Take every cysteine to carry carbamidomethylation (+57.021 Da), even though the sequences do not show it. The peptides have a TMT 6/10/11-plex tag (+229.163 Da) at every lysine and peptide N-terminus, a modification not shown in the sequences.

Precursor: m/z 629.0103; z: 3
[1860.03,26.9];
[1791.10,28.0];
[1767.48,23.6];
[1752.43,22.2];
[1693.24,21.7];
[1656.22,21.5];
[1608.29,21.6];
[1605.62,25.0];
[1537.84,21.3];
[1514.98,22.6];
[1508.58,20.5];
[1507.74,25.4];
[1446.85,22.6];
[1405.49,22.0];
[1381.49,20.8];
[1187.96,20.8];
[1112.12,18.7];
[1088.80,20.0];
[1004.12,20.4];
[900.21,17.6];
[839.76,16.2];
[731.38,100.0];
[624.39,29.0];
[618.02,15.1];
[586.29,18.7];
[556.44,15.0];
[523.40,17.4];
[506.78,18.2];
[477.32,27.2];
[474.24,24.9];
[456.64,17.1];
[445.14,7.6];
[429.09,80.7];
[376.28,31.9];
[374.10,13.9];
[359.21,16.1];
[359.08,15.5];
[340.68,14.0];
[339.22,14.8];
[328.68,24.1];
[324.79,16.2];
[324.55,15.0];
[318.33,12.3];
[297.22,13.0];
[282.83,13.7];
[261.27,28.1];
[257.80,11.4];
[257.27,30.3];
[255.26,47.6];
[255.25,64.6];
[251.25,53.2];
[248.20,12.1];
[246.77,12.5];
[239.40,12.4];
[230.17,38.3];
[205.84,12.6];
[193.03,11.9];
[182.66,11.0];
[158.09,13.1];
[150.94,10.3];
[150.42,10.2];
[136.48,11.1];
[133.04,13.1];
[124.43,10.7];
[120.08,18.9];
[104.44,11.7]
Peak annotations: 376.28 = y1; 477.32 = y2; 624.39 = y3; 359.21 = b1; 474.24 = b2; 731.38 = b5; 120.08 = imm(F); 133.04 = imm(C(cam)); 230.17 = intact tag
Call: EDISGIASCVFTK
Assignment confidence: 99%
Elemental formula: C77[13C]8H139N17[15N]2O26S; Share of listed intensity explained: 20%; Bonds covered: 6 of 12; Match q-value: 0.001; From protein: LLGL scribble cell polarity complex component 1 (A0A3Q2G7E5); Protein positions: 918-930; Protein's organism: Cyprinodon variegatus; Neutral mass: 1884.009 Da; Residues whose order the peaks leave open: I3-G5, I6-V10

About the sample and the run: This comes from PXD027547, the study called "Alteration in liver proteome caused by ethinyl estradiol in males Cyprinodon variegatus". Sample source (organism): Cyprinodon variegatus. Conditions of this sample: run type: fraction series; material: liver; sex: male; TMT mix: 5 ethinyl estradiol 100 ng/L pools and 5 solvent control (DMSO) pools; time: 7 days exposure. Protease for the digest: trypsin. The data come from LTQ Orbitrap Elite.